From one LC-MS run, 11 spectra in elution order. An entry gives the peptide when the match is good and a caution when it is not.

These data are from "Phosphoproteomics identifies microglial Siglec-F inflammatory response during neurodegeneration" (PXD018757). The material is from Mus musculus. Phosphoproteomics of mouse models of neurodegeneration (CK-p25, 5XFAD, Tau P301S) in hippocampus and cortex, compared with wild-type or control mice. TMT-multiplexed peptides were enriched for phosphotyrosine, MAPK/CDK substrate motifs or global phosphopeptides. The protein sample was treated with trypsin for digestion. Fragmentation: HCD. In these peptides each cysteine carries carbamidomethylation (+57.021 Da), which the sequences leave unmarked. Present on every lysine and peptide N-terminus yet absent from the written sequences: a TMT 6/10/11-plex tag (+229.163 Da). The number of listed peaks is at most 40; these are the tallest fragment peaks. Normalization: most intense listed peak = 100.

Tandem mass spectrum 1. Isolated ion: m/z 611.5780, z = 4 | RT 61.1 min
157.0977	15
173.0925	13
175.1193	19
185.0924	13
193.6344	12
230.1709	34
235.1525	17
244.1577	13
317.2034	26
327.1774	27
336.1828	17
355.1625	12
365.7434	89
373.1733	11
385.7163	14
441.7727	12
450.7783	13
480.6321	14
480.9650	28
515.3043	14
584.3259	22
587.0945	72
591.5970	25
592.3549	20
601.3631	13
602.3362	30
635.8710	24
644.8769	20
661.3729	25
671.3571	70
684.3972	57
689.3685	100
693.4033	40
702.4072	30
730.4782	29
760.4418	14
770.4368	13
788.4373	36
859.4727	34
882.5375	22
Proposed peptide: SPTSSVATPSSTIST(+79.97)PTKR - fair, 65%; SPTSSVATPSSTIS(+79.97)TPTKR - speculative, 30%
Identified fragments for the first candidate: b5 (689.37); y4++ (365.74); b5-H2O (671.36); y11-H3PO4++ (693.40); b6 (788.44); whole tag (230.17); b7 (859.47); b4 (602.34); y4 (730.48); b1 (317.20); a5 (661.37); b4-H2O (584.33); y10-H3PO4++ (644.88); y1 (175.12); int. PS-CO (157.10); b3 (515.30); a6 (760.44); y6-H3PO4++ (450.78); y9-H3PO4++ (601.36); int. AT (173.09); int. PS (185.09); int. PTSS (373.17)

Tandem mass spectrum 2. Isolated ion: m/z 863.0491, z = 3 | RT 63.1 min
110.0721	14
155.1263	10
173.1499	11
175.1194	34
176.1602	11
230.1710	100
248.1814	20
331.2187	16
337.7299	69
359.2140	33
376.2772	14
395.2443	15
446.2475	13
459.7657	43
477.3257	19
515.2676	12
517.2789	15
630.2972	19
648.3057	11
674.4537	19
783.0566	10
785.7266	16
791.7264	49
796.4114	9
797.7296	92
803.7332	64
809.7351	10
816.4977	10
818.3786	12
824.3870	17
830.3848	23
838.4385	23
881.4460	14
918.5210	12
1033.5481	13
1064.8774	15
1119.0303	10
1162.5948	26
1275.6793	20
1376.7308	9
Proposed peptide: ESSDS(+79.97)T(+79.97)NTTIEDEDAKAR - speculative, 30%; ESSDS(+79.97)TNT(+79.97)TIEDEDAKAR - speculative, 25%; ESS(+79.97)DST(+79.97)NTTIEDEDAKAR - speculative, 15%; ESS(+79.97)DS(+79.97)TNTTIEDEDAKAR - speculative, 10%
Identified fragments for the first candidate: whole tag (230.17); y4++ (337.73); y6++ (459.77); y1 (175.12); b1 (359.21); y8 (1162.59); prec-H3PO4+++ (830.38); y9 (1275.68); y4 (674.45); b4-H2O (630.30); a1 (331.22); y5++ (395.24); y7++ (517.28); b2 (446.25); y7 (1033.55); y6 (918.52); b3-H2O (515.27); b4 (648.31); y12++ (796.41); y10 (1376.73)

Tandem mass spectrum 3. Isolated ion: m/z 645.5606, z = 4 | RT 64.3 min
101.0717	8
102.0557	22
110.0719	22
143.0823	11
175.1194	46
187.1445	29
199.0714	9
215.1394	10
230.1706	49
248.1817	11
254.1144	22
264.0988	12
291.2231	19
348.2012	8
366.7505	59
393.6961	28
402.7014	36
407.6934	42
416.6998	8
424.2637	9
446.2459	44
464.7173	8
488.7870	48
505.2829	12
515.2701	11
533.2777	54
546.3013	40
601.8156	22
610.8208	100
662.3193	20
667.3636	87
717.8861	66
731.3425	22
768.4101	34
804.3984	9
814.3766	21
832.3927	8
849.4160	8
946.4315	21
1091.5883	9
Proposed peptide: ESSES(+79.97)TNTTIEDEDTKVR - fair, 80%; ESSEST(+79.97)NTTIEDEDTKVR - speculative, 15%
Identified fragments for the first candidate: y8++ (610.82); y9++ (667.36); y10++ (717.89); y4++ (366.75); b3 (533.28); whole tag (230.17); y6++ (488.79); y1 (175.12); b2 (446.25); y7++ (546.30); y11++ (768.41); int. TI-CO (187.14); b5-H3PO4 (731.34); Imm-E (102.06); y8-H2O++ (601.82); b7-H3PO4 (946.43); b4 (662.32); a3 (505.28); b3-H2O (515.27); int. TI (215.14); y7 (1091.59); y5++ (424.26); b6-H3PO4 (832.39)

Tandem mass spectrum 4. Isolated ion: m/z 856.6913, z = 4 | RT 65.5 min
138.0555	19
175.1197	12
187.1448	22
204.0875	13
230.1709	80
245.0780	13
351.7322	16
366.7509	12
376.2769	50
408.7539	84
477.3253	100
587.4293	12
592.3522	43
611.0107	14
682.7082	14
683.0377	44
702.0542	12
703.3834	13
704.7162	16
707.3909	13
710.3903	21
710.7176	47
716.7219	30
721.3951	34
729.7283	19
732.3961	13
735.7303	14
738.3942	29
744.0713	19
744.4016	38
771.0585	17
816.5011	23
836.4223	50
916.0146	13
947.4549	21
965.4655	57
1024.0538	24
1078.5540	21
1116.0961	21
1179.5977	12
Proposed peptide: KNDGVKES(+79.97)SESTNTTIEDEDTK - speculative, 35%; KNDGVKESS(+79.97)ESTNTTIEDEDTK - speculative, 30%; KNDGVKESSES(+79.97)TNTTIEDEDTK - speculative, 30%
Identified fragments for the first candidate: y2 (477.33); b3++ (408.75); whole tag (230.17); y6 (965.47); y5 (836.42); y1 (376.28); y3 (592.35); y4 (721.40); b3 (816.50); y7 (1078.55); y6-H2O (947.45); y4-H2O (703.38); int. ED (245.08); b11-H3PO4++ (916.01); b1 (587.43); y8 (1179.60)

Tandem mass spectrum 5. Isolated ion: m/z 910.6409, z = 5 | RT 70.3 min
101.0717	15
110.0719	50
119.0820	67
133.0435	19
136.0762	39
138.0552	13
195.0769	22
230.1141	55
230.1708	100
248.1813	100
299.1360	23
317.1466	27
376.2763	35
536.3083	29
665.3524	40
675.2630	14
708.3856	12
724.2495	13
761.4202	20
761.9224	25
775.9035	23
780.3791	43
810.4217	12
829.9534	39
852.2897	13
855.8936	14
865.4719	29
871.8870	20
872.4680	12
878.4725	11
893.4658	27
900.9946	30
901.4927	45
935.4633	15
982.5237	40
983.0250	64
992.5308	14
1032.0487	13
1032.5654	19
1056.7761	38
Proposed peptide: T(+79.97)QSIYDDKNHRESNSNQCVYAAHNSVVIDECK - speculative, 30%; TQS(+79.97)IYDDKNHRESNSNQCVYAAHNSVVIDECK - speculative, 15%; TQSIY(+79.97)DDKNHRESNSNQCVYAAHNSVVIDECK - speculative, 5%
Identified fragments for the first candidate: whole tag (230.17); Imm-H (110.07); y4 (780.38); y3 (665.35); Imm-Y (136.08); y1 (376.28); y2 (536.31); y5 (893.47); Imm-C(cam) (133.04); Imm-Q (101.07); y6 (992.53)

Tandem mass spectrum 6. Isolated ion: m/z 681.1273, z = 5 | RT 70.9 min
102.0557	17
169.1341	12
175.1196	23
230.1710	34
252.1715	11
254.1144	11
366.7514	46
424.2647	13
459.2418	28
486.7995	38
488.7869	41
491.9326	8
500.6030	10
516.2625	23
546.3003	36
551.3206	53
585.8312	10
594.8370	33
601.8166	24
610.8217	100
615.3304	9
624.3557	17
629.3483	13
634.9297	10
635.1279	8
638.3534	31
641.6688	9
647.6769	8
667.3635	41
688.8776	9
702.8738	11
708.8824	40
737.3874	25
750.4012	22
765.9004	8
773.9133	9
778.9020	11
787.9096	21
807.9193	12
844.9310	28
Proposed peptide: NDGVKESSES(+79.97)TNTT(+79.97)IEDEDTKVR - tentative, 55%; NDGVKESSES(+79.97)TNT(+79.97)TIEDEDTKVR - speculative, 10%; NDGVKESSEST(+79.97)NTT(+79.97)IEDEDTKVR - speculative, 10%; NDGVKESS(+79.97)ESTNTT(+79.97)IEDEDTKVR - speculative, 10%
Identified fragments for the first candidate: y8++ (610.82); b6++ (551.32); y4++ (366.75); y9++ (667.36); y6++ (488.79); y10-H3PO4++ (708.88); b5++ (486.80); y7++ (546.30); whole tag (230.17); b7++ (594.84); b8++ (638.35); b2 (459.24); b12-H3PO4++ (844.93); b10-H3PO4++ (737.39); y8-H2O++ (601.82); b3 (516.26); y1 (175.12); b11-H3PO4++ (787.91); Imm-E (102.06); y5++ (424.26); b8-H2O++ (629.35); b9++ (702.87); b7-H2O++ (585.83); b4 (615.33)

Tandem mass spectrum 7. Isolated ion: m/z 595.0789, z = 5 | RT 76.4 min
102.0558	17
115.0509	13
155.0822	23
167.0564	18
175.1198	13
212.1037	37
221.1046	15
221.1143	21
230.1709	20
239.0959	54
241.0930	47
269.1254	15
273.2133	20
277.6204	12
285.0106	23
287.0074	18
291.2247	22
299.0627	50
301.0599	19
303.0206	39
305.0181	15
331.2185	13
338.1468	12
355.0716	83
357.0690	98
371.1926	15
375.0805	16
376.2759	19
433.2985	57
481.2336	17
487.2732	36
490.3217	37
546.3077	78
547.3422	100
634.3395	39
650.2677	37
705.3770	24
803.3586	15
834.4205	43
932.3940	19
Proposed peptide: TSS(+79.97)FAEPGGGGGGGGGGPGGSASGPGGTGGGK - tentative, 50%; TS(+79.97)SFAEPGGGGGGGGGGPGGSASGPGGTGGGK - tentative, 40%
Identified fragments for the first candidate: y4 (547.34); y2 (433.30); b6-H3PO4 (834.42); b4-H3PO4 (634.34); y3 (490.32); int. PGG (212.10); b3-H3PO4 (487.27); b5-H3PO4 (705.38); whole tag (230.17); y1 (376.28); b6 (932.39); Imm-E (102.06); b5 (803.36); int. PGGG (269.13); b1 (331.22)

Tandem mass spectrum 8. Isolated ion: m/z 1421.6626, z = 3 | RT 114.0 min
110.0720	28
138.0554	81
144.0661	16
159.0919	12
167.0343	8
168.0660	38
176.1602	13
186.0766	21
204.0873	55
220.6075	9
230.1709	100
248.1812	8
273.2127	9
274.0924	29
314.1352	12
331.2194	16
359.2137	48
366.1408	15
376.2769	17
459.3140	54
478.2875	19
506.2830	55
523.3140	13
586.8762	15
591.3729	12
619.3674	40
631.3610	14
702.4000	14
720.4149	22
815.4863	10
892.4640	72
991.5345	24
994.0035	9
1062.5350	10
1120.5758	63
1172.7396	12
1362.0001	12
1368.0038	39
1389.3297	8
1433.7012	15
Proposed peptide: EFITGDVEPTDAESAWHS(+79.97)ENEEEDKLAGDM(+15.99)K - tentative, 45%; EFITGDVEPTDAES(+79.97)AWHSENEEEDKLAGDM(+15.99)K - tentative, 40%
Identified fragments for the first candidate: whole tag (230.17); b6 (892.46); b8 (1120.58); b2 (506.28); y2-CH4SO (459.31); b1 (359.21); b3 (619.37); Imm-H (110.07); b7 (991.53); b4 (720.41); a2 (478.29); y1 (376.28); a1 (331.22); b11 (1433.70); y4-CH4SO (631.36); b4-H2O (702.40); y2 (523.31); Imm-W (159.09); a3 (591.37); y7-CH4SO (1172.74); int. PTD (314.14); y6-CH4SO (815.49)

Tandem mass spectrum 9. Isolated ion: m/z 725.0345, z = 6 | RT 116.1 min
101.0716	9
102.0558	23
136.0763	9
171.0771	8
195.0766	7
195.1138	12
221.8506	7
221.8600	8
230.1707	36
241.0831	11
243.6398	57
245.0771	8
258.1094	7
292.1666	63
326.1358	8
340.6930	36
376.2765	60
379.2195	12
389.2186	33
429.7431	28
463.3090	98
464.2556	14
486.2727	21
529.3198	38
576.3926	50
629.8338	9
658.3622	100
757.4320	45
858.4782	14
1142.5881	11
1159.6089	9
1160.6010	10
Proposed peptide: ALDEVTSSQPPPPPPPPPPTQEAQETT(+79.97)PSLDEELSK - speculative, 30%; ALDEVTS(+79.97)SQPPPPPPPPPPTQEAQETTPSLDEELSK - speculative, 10%; ALDEVTSSQPPPPPPPPPPTQEAQETTPS(+79.97)LDEELSK - speculative, 10%; ALDEVTSSQPPPPPPPPPPTQEAQET(+79.97)TPSLDEELSK - speculative, 5%
Identified fragments for the first candidate: b4 (658.36); y2 (463.31); int. PPP (292.17); y1 (376.28); y3 (576.39); b5 (757.43); b3 (529.32); whole tag (230.17); int. PPPP (389.22); Imm-E (102.06); int. PPPPP (486.27); b6 (858.48); int. PP (195.11); b9-H2O (1142.59); b9 (1160.60); Imm-Q (101.07); int. DE (245.08); int. QE (258.11)

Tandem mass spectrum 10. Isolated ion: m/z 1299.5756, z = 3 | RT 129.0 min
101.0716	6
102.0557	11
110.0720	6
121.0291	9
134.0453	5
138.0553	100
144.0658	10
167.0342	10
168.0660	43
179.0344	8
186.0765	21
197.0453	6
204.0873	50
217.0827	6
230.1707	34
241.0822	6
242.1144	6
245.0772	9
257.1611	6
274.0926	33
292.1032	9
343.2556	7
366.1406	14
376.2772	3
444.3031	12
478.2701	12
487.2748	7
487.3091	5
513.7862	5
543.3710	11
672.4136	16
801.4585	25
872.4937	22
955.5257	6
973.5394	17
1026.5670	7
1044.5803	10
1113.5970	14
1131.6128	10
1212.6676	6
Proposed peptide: LTVEEATASVSEGGGLQGISM(+15.99)KDS(+79.97)DEEDEEDD - speculative, 30%; LTVEEATASVSEGGGLQGIS(+79.97)M(+15.99)KDSDEEDEEDD - speculative, 30%; LTVEEATASVS(+79.97)EGGGLQGISM(+15.99)KDSDEEDEEDD - speculative, 25%; LTVEEATAS(+79.97)VSEGGGLQGISM(+15.99)KDSDEEDEEDD - speculative, 5%
Identified fragments for the first candidate: whole tag (230.17); b5 (801.46); b6 (872.49); b7 (973.54); b4 (672.41); b9-H2O (1113.60); b2 (444.30); b3 (543.37); Imm-E (102.06); b8 (1044.58); b9 (1131.61); b1 (343.26); b8-H2O (1026.57); b10-H2O (1212.67); Imm-Q (101.07); b7-H2O (955.53); y1 (134.05)

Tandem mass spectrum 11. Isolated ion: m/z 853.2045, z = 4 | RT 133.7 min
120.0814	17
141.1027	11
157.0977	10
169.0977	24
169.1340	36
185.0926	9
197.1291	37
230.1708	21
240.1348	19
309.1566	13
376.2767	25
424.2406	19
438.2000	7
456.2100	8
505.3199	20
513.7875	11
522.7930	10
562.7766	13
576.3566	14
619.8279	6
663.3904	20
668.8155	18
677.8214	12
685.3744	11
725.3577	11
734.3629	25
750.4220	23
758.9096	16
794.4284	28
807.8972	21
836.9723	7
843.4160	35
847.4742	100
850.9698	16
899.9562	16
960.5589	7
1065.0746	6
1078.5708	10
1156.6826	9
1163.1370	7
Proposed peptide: RRGSGS(+79.97)VDETLFALPAASEPVIPSSAEK - tentative, 60%; RRGS(+79.97)GSVDETLFALPAASEPVIPSSAEK - speculative, 30%
Identified fragments for the first candidate: y6 (847.47); int. PV (197.13); int. PV-CO (169.13); b13++ (843.42); b13-H3PO4++ (794.43); y1 (376.28); b11++ (734.36); int. PA (169.10); y5 (750.42); whole tag (230.17); b12++ (807.90); y4 (663.39); y2 (505.32); y6++ (424.24); int. PAA (240.13); b10-H2O++ (668.82); Imm-F (120.08); b14-H3PO4++ (850.97); b14++ (899.96); b12-H3PO4++ (758.91); y3 (576.36); b8++ (562.78); b10++ (677.82); int. PA-CO (141.10); b8-H3PO4++ (513.79); b11-H2O++ (725.36); b11-H3PO4++ (685.37); int. PS-CO (157.10); b19-H3PO4++ (1078.57); y9 (1156.68); int. PS (185.09); int. PAASE (456.21); y7 (960.56)